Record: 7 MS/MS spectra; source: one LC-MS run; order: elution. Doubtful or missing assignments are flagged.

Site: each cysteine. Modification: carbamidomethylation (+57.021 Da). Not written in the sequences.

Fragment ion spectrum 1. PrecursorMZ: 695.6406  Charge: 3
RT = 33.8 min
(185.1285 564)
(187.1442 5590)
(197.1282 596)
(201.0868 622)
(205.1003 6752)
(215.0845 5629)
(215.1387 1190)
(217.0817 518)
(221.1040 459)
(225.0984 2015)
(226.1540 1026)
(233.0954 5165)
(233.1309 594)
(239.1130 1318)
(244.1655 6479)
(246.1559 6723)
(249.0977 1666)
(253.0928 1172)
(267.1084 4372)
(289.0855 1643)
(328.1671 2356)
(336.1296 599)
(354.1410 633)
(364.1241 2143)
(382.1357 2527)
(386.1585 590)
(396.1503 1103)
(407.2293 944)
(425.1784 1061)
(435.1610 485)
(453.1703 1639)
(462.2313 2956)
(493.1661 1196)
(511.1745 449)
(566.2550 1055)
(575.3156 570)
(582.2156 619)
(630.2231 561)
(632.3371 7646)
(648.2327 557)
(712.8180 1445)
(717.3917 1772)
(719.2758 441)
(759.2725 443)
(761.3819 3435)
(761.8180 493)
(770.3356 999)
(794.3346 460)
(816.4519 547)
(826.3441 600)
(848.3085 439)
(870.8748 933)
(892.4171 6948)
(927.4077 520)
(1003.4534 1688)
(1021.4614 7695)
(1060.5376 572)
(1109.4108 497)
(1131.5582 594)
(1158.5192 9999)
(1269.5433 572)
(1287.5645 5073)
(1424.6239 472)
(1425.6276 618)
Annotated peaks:
| m/z | ion |
|---|---|
| 246.1559 | y2 |
| 462.2313 | y4 |
| 575.3156 | y5 |
| 632.3371 | y6 |
| 761.3819 | y7 |
| 892.4171 | y8 |
| 1021.4614 | y9 |
| 1158.5192 | y10 |
| 1287.5645 | y11 |
| 1424.6239 | y12 |
| 712.8180 | y12 2+ |
| 770.3356 | y13 2+ |
| 233.0954 | b2 |
| 1003.4534 | y9-H2O |
| 1269.5433 | y11-H2O |
| 761.8180 | y13-NH3 2+ |
| 826.3441 | y14-NH3 2+ |
| 215.0845 | b2-H2O |
| 328.1671 | b3-H2O |
| 205.1003 | a2 |
| 185.1285 | int. IA |
| 187.1442 | int. TI-CO |
| 197.1282 | int. TI-H2O |
| 201.0868 | int. AE |
| 215.1387 | int. TI |
| 217.0817 | int. SE |
| 225.0984 | int. N(deam)H-CO |
| 239.1130 | int. HE-CO |
| 249.0977 | int. HE-H2O |
| 253.0928 | int. N(deam)H |
| 267.1084 | int. HE |
| 364.1241 | int. EN(deam)H-H2O |
| 382.1357 | int. EN(deam)H |
| 396.1503 | int. EHE |
| 453.1703 | int. AEN(deam)H |
| 1425.6276 | y12 isotope |
Peptide: MTIAEN(deam)HEHEMEGLSEAR
Estimated probability: 0.85
Alternatives: MTIAENHEHEMEGLSEAR picked at isotope +1 [0.10]
Mods: deamidation on N6
Elemental formula: C84H133N25O33S2
Explained intensity: 80%
Cleavages seen: 12 of 17

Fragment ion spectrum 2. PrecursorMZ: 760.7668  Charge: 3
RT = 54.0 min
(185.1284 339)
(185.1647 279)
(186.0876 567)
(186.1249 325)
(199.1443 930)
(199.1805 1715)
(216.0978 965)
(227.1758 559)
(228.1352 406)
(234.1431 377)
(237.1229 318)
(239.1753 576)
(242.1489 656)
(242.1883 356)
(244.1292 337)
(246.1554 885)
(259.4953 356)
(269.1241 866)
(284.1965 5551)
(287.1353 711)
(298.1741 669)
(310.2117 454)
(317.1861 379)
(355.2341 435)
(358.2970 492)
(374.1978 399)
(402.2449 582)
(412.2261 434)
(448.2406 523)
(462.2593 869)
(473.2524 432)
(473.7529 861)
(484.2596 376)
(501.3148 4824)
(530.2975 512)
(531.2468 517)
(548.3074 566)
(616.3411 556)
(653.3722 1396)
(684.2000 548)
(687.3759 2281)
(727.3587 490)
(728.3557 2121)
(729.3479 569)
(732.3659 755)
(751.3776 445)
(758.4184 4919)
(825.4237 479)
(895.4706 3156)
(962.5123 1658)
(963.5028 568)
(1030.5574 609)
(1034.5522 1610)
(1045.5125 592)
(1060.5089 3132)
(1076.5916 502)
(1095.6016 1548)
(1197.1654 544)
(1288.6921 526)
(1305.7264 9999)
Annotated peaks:
| m/z | ion |
|---|---|
| 402.2449 | y3 |
| 501.3148 | y4 |
| 616.3411 | y5 |
| 687.3759 | y6 |
| 758.4184 | y7 |
| 895.4706 | y8 |
| 448.2406 | y8 2+ |
| 1095.6016 | y10 |
| 548.3074 | y10 2+ |
| 1305.7264 | y12 |
| 653.3722 | y12 2+ |
| 284.1965 | b3 |
| 1288.6921 | y12-NH3 |
| 185.1284 | int. LA |
| 186.0876 | int. AN |
| 199.1805 | int. IL-CO |
| 216.0978 | int. NT |
| 227.1758 | int. IL |
| 228.1352 | int. VQ |
| 269.1241 | int. ANT-H2O |
| 287.1353 | int. ANT |
| 298.1741 | int. PLS |
Peptide: GILLANTYKPLSLHAADVQVR picked at isotope +1
Estimated probability: 0.80
Alternatives: GILLAN(deam)TYKPLSLHAADVQVR [0.10]

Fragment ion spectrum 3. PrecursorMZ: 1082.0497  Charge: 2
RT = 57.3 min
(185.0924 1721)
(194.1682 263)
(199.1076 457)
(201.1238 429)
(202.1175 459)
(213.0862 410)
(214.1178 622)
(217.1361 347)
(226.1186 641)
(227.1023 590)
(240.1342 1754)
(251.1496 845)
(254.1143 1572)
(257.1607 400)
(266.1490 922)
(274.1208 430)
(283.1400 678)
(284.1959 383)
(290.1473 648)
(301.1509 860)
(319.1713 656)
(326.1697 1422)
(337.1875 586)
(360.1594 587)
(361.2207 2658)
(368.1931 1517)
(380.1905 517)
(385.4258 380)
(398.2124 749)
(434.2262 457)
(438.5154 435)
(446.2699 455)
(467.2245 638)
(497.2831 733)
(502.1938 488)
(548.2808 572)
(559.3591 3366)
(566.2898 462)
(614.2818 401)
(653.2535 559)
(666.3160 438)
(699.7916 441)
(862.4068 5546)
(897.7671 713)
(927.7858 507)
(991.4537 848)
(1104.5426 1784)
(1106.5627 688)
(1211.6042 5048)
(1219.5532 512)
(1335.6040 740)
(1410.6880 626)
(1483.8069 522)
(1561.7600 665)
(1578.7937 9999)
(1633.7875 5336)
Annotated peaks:
| m/z | ion |
|---|---|
| 446.2699 | y4 |
| 559.3591 | y5 |
| 1410.6880 | y12 |
| 1578.7937 | y14 |
| 214.1178 | b3 |
| 301.1509 | b4 |
| 1211.6042 | b13 |
| 1561.7600 | y14-NH3 |
| 283.1400 | b4-H2O |
| 380.1905 | b5-H2O |
| 467.2245 | b6-H2O |
| 566.2898 | b7-H2O |
| 240.1342 | int. PAA |
| 368.1931 | int. PAAQ |
| 653.2535 | int. PYYND |
Peptide: GGVSPSVPAAQPYYNDIASIR picked at isotope +1
Estimated probability: 0.90
Mods: none
Elemental formula: C96H148N26O31
Explained intensity: 42%
Cleavages seen: 7 of 20

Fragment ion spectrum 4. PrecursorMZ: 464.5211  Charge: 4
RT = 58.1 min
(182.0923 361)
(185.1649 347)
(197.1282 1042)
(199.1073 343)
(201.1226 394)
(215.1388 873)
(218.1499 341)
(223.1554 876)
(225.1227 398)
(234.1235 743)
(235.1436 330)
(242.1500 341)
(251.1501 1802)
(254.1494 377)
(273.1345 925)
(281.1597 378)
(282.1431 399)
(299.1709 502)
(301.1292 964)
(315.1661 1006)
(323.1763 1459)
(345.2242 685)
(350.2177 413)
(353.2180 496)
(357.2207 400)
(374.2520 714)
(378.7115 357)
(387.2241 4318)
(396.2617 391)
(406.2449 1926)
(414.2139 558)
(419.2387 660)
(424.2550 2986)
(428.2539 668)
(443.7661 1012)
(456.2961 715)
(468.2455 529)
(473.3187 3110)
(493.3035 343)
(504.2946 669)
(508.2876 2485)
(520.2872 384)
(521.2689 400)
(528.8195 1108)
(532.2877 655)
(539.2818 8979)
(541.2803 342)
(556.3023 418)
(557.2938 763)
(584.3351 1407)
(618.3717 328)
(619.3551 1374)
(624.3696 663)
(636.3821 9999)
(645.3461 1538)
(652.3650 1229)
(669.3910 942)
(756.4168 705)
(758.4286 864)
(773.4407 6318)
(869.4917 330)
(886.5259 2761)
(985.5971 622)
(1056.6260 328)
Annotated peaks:
| m/z | ion |
|---|---|
| 218.1499 | y2 |
| 374.2520 | y3 |
| 473.3187 | y4 |
| 636.3821 | y5 |
| 773.4407 | y6 |
| 387.2241 | y6 2+ |
| 886.5259 | y7 |
| 443.7661 | y7 2+ |
| 985.5971 | y8 |
| 493.3035 | y8 2+ |
| 1056.6260 | y9 |
| 528.8195 | y9 2+ |
| 557.2938 | b5 |
| 201.1226 | y2-NH3 |
| 357.2207 | y3-NH3 |
| 456.2961 | y4-NH3 |
| 619.3551 | y5-NH3 |
| 756.4168 | y6-NH3 |
| 378.7115 | y6-NH3 2+ |
| 869.4917 | y7-NH3 |
| 584.3351 | y10-NH3 2+ |
| 225.1227 | b2-H2O |
| 353.2180 | b3-H2O |
| 424.2550 | b4-H2O |
| 539.2818 | b5-H2O |
| 652.3650 | b6-H2O |
| 215.1388 | a2 |
| 223.1554 | int. LH-CO |
| 242.1500 | int. LQ |
| 251.1501 | int. LH |
| 273.1345 | int. HY-CO |
| 299.1709 | int. QAV |
| 301.1292 | int. HY |
| 315.1661 | int. KAD |
| 350.2177 | int. VLH |
| 414.2139 | int. LHY |
| 419.2387 | int. YVR |
| 556.3023 | int. HYVR |
Peptide: ELKADLQAVLHYVRAK picked at isotope +1
Estimated probability: 0.99
Mods: none
Elemental formula: C84H140N24O23
Explained intensity: 76%
Cleavages seen: 9 of 15

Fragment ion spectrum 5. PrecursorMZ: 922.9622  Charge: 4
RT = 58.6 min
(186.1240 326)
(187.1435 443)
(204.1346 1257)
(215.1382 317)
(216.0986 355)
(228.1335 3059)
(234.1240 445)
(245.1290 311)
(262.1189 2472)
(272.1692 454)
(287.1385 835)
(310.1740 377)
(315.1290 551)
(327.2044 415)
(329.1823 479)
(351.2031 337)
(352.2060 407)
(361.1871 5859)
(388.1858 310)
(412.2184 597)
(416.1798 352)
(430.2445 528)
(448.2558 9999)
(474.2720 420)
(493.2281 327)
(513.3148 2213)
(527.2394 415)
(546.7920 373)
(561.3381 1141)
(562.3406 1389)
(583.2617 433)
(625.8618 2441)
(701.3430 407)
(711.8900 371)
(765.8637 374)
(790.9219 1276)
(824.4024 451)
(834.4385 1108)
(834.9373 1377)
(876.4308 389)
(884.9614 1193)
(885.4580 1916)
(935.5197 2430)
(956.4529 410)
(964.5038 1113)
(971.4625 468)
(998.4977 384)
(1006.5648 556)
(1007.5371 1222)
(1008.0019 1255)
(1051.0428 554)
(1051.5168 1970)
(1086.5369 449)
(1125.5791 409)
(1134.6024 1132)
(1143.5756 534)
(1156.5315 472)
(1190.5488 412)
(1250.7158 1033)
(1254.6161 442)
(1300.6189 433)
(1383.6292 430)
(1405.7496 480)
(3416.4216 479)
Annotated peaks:
| m/z | ion |
|---|---|
| 513.3148 | y4 |
| 1250.7158 | y11 |
| 625.8618 | y11 2+ |
| 711.8900 | y13 2+ |
| 790.9219 | y15 2+ |
| 834.4385 | y16 2+ |
| 884.9614 | y17 2+ |
| 1051.0428 | y21 2+ |
| 1086.5369 | y22 2+ |
| 228.1335 | b3 |
| 329.1823 | b4 |
| 956.4529 | b10 |
| 1300.6189 | b13 |
| 701.3430 | b14 2+ |
| 935.5197 | y7-NH3 |
| 1006.5648 | y8-NH3 |
| 1134.6024 | y10-NH3 |
| 1405.7496 | y13-NH3 |
| 876.4308 | y17-NH3 2+ |
| 998.4977 | y20-H2O 2+ |
| 412.2184 | b5-H2O |
| 527.2394 | b6-NH3 |
| 1383.6292 | b14-H2O |
| 216.0986 | int. SAG |
| 287.1385 | int. TNA |
| 388.1858 | int. ATTN |
| 834.9373 | y16 2+ isotope |
| 885.4580 | y17 2+ isotope |
Peptide: GVATTNAFGHTGWTLASSSATSSAGDVGAAPWRPLQR picked at isotope +3
Estimated probability: 0.90
Mods: none
Elemental formula: C160H245N49O52
Explained intensity: 41%
Cleavages seen: 13 of 36

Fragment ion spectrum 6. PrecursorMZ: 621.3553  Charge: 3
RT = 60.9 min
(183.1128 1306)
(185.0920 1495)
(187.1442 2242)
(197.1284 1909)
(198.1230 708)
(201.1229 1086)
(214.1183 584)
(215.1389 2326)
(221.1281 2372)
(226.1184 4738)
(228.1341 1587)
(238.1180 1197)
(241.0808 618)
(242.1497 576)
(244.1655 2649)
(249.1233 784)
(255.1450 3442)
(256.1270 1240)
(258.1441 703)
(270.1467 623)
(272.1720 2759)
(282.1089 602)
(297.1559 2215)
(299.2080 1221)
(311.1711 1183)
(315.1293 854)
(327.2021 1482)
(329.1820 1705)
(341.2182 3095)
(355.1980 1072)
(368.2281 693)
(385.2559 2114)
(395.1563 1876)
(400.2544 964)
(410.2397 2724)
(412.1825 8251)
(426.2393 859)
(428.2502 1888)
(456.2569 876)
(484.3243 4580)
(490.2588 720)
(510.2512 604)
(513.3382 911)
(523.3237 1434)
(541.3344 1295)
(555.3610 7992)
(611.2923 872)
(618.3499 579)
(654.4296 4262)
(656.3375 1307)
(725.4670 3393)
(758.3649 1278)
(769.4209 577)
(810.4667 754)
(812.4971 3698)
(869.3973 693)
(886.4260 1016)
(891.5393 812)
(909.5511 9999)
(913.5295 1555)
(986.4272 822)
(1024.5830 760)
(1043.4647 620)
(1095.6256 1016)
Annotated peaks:
| m/z | ion |
|---|---|
| 272.1720 | y2 |
| 385.2559 | y3 |
| 484.3243 | y4 |
| 555.3610 | y5 |
| 654.4296 | y6 |
| 725.4670 | y7 |
| 812.4971 | y8 |
| 909.5511 | y9 |
| 1024.5830 | y10 |
| 1095.6256 | y11 |
| 215.1389 | b2 |
| 541.3344 | b6 |
| 255.1450 | y2-NH3 |
| 368.2281 | y3-NH3 |
| 891.5393 | y9-H2O |
| 197.1284 | b2-H2O |
| 523.3237 | b6-H2O |
| 187.1442 | a2 |
| 513.3382 | a6 |
| 185.0920 | int. PS |
| 198.1230 | int. PQ-CO |
| 214.1183 | int. GGV |
| 226.1184 | int. PQ |
| 228.1341 | int. LGG |
| 238.1180 | int. PSA-H2O |
| 242.1497 | int. AVA |
| 256.1270 | int. PSA |
| 258.1441 | int. SAV |
| 297.1559 | int. PQA |
| 311.1711 | int. GGVP |
| 315.1293 | int. QAD |
| 327.2021 | int. LGGV |
| 329.1820 | int. TLGG |
| 341.2182 | int. AVAV |
| 355.1980 | int. PSAV |
| 412.1825 | int. PQAD |
Peptide: ITLGGVPQADPSAVAVLPR picked at isotope +1
Estimated probability: 0.95
Mods: none
Elemental formula: C83H141N23O25
Explained intensity: 73%
Cleavages seen: 12 of 18

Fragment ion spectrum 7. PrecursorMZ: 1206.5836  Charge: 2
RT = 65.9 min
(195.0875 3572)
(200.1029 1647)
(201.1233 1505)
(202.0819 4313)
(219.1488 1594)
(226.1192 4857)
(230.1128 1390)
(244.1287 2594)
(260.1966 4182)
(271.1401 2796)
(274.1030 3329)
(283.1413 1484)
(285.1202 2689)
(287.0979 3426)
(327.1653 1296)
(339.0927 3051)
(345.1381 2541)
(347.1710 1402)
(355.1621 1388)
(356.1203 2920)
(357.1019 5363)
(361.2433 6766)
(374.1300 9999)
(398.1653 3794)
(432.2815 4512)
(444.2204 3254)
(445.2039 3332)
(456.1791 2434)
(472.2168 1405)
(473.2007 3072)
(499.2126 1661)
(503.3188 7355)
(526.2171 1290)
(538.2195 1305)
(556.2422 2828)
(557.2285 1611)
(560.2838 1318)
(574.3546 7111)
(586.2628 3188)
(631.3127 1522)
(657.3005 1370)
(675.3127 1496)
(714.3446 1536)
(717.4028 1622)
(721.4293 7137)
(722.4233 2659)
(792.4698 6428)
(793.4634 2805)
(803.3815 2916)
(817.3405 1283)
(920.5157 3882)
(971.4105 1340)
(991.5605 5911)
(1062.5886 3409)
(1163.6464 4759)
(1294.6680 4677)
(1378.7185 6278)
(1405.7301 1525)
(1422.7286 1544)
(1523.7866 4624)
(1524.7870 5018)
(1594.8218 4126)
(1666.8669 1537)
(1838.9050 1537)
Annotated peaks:
| m/z | ion |
|---|---|
| 260.1966 | y2 |
| 361.2433 | y3 |
| 432.2815 | y4 |
| 503.3188 | y5 |
| 574.3546 | y6 |
| 721.4293 | y7 |
| 792.4698 | y8 |
| 920.5157 | y9 |
| 991.5605 | y10 |
| 1062.5886 | y11 |
| 1163.6464 | y12 |
| 1294.6680 | y13 |
| 1422.7286 | y14 |
| 1523.7866 | y15 |
| 1594.8218 | y16 |
| 202.0819 | b2 |
| 374.1300 | b4 |
| 473.2007 | b5 |
| 817.3405 | b9 |
| 1405.7301 | y14-NH3 |
| 356.1203 | b4-H2O |
| 357.1019 | b4-NH3 |
| 456.1791 | b5-NH3 |
| 556.2422 | b6-H2O |
| 557.2285 | b6-NH3 |
| 971.4105 | b11-H2O |
| 445.2039 | a5 |
| 200.1029 | int. AQ |
| 201.1233 | int. VT |
| 226.1192 | int. AAT-H2O |
| 230.1128 | int. TQ |
| 244.1287 | int. AAT |
| 271.1401 | int. AAQ |
| 274.1030 | int. TGD |
| 287.0979 | int. NGD |
| 345.1381 | int. TGDA |
| 347.1710 | int. QAF |
| 1524.7870 | y15 isotope |
Peptide: SNGDVTGDAATQMTAAQAFAAATLK picked at isotope +1
Estimated probability: 0.99
Mods: none
Elemental formula: C100H163N29O38S
Explained intensity: 72%
Cleavages seen: 18 of 24

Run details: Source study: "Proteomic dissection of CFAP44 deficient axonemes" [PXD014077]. Organism of origin: Leishmania mexicana MHOM/GT/2001/U1103. Recorded for this sample: strain: MHOM/GT/2001/U1103 Cas9 T7; material: flagellar skeletons (axonemes) of promastigotes; genotype: parental (Cas9 T7); extract: detergent- and salt-insoluble flagellar skeleton fraction. The sample was digested using trypsin. The mass spectrometer used was Q Exactive, with HCD as the fragmentation method.